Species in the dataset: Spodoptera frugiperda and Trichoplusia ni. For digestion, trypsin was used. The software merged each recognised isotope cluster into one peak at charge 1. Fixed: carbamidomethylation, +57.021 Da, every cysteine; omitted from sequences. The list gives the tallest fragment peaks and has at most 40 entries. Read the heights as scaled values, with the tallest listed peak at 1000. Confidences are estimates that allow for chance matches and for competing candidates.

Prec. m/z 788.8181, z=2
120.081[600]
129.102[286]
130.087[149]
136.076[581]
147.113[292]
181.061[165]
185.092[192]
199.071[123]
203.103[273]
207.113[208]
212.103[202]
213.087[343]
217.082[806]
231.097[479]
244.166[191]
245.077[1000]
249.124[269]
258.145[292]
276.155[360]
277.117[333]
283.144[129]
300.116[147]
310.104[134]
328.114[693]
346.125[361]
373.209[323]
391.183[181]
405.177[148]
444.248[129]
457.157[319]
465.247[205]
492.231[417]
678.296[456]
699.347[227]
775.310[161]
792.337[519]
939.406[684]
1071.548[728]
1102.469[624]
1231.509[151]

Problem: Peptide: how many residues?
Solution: Peptide length = 13 residues.

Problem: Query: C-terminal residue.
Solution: Lysine, i.e. K.

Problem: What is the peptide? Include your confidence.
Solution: DETEYFNGETDEK, secure

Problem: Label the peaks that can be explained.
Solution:
* 147.113 = y1+
* 276.155 = y2+
* 391.183 = y3+
* 492.231 = y4+
* 678.296 = y6+
* 792.337 = y7+
* 939.406 = y8+
* 1102.469 = y9+
* 1231.509 = y10+
* 245.077 = b2+
* 346.125 = b3+
* 129.102 = y1-H2O+
* 130.087 = y1-NH3+
* 258.145 = y2-H2O+
* 775.310 = y7-NH3+
* 328.114 = b3-H2O+
* 457.157 = b4-H2O+
* 217.082 = a2+
* 203.103 = int. ET-CO
* 213.087 = int. ET-H2O
* 231.097 = int. ET
* 120.081 = F immonium
* 136.076 = Y immonium

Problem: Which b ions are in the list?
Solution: b2 and b3.

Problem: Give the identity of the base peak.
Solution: The ion b2+ gives the peak at m/z 245.077; it corresponds to the first 2 residues (DE), charge 1+.

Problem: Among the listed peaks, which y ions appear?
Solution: y1, y2, y3, y4, y6, y7, y8, y9 and y10.

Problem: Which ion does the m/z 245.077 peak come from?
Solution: The peak at m/z 245.077 is b2+: the first 2 residues (DE), charge 1+.